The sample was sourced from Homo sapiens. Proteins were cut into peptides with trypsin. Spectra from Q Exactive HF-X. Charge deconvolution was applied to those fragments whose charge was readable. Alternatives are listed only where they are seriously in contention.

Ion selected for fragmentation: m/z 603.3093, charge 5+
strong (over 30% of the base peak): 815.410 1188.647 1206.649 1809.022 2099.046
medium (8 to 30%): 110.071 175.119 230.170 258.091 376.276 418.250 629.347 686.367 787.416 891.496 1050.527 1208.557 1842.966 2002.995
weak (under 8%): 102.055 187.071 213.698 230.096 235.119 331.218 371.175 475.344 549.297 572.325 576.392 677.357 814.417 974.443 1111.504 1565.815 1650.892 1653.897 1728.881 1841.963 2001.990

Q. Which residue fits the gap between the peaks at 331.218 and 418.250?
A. The distance between the peaks is 87.032, which fits the residue mass of serine (S), 87.032.

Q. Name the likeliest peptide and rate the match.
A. (tmt)-TSPGGGEVPC(cam)LYK(tmt)PHC(cam)HQSSLSR, secure, 99%

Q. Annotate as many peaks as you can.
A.
ion	m/z
y15	2099.046
b7	815.410
y10	1208.557
whole tag	230.170
b6	686.367
b2	418.250
Imm-H	110.071
internal PC(cam)LYK(tmt)	891.496
internal PC(cam)	258.091
a7	787.416
y1	175.119
b5	629.347
y13 isotope	1842.966
y8	974.443
y12	1728.881
Imm-E	102.055
y11	1565.815
y5	549.297
b4	572.325
y6	677.357
internal PC(cam)-CO	230.096
y13	1841.963
y9+++	371.175
y9	1111.504
internal GE	187.071
y7	814.417
y14	2001.990
internal PH	235.119
b1	331.218